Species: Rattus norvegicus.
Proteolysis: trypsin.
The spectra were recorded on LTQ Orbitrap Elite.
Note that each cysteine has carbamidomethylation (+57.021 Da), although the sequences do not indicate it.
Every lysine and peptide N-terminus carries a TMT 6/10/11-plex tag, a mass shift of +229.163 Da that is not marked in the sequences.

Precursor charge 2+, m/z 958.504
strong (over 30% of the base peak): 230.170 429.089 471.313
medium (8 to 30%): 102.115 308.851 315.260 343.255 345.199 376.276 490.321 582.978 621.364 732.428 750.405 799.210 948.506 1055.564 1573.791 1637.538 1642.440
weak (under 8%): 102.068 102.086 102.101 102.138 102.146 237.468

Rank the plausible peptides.
1) IQFNESFAEMNK 99%

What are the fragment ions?
y1 +K at 376.276, y2 +N at 490.321, y3 +M at 621.364, y4 +E at 750.405, b1 +I at 343.255, b2 +Q at 471.313, b4 +FN at 732.428, b6 +ES at 948.506, a1 at 315.260, cleaved tag at 230.170

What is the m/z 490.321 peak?
The signal at m/z 490.321 is annotated y2: the last 2 residues (NK), charge 1+.